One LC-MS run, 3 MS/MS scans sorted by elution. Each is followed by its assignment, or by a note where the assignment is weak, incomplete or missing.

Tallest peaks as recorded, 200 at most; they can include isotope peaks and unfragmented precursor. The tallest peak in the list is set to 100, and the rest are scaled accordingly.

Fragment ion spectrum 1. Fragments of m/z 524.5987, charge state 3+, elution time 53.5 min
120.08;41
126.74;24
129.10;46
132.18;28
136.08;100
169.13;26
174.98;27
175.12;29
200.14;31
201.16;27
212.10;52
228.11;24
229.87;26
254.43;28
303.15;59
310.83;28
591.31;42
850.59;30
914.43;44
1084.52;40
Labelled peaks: y(1) +R at 175.12, y(5) at 591.31, y(8) +GEH at 914.43, b(2) +PN at 212.10, immonium Y at 136.08
Top candidate: PNLYGLGEHTDSLR
Match probability: 0.90
Runners-up: none close
Mods: none
Chemical formula: C68H106N20O23
Monoisotopic mass: 1570.7740 Da
Mass error: +0.2 ppm
Bonds covered: 4 of 13
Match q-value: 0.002
Taxon: Aspergillus fumigatus
Neutral mass: 1570.774 Da

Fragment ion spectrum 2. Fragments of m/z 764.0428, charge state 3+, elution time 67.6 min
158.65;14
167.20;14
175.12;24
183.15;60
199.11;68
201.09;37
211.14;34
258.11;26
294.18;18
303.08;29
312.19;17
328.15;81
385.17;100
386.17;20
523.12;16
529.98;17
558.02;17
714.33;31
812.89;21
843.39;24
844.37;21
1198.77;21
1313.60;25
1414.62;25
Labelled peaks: y(1) +R at 175.12, y(6) at 714.33, y(7) +E at 843.39, y(11) at 1313.60, y(12) +T at 1414.62, y(14)(2+) +PL at 812.89, b(2) +(fo)-VA at 199.11, b(3) +E at 328.15, b(4) +G at 385.17, internal-PL-CO at 183.15, internal-AE at 201.09, internal-PL at 211.14, b(4) M+1 at 386.17
Top candidate: (fo)-VAEGAPLPLTQDQVEAEMAHR
Match probability: 0.40
Runners-up: none close
Neutral mass: 2289.107 Da

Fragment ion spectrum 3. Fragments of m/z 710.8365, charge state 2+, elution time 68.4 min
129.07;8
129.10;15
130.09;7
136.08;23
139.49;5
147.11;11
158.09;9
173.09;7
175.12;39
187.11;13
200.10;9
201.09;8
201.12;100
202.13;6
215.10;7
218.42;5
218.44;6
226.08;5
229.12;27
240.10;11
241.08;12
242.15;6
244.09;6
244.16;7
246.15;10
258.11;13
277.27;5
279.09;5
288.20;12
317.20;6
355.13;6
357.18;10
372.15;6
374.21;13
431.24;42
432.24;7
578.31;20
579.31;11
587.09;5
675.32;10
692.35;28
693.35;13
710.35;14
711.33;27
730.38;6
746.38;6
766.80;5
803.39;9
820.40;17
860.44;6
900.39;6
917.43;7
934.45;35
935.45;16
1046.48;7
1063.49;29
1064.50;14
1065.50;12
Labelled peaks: y(1) +R at 175.12, y(2) +A at 246.15, y(3) +A at 317.20, y(4) +G at 374.21, y(5) +G at 431.24, y(6) +F at 578.31, y(7) +N at 692.35, y(8) +Q at 820.40, y(9) +N at 934.45, y(10) +E at 1063.49, b(2) +DL at 229.12, b(3) +Q at 357.18, y(1)-NH3 at 158.09, y(7)-NH3 at 675.32, y(8)-NH3 at 803.39, y(9)-NH3 at 917.43, y(10)-NH3 at 1046.48, a(2) at 201.12, internal-GA at 129.07, internal-GAA at 200.10, internal-EN-H2O at 226.08, internal-QE-H2O at 240.10, internal-LQ at 242.15, internal-EN at 244.09, internal-QE at 258.11, internal-QEN at 372.15, a(2) M+1 at 202.13, y(5) M+1 at 432.24, y(6) M+1 at 579.31, y(7) M+1 at 693.35, y(9) M+1 at 935.45
Top candidate: DLQENQNFGGAAR picked at isotope +1
Match probability: 0.99
Runners-up: none close
Mods: none
Chemical formula: C58H90N20O22
Monoisotopic mass: 1418.6539 Da
Bonds covered: 11 of 12
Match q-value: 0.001
Taxon: Aspergillus fumigatus
Neutral mass: 1419.658 Da (M+1 peak)

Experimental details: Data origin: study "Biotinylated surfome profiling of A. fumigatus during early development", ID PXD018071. The sample analysed here came from Aspergillus fumigatus CEA10. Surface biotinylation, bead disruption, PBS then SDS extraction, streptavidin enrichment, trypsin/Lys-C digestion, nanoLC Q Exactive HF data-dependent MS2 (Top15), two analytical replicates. Sample conditions: strain: CEA10; extract: SDS buffer extract. Digest: trypsin. These spectra were measured on Q Exactive HF.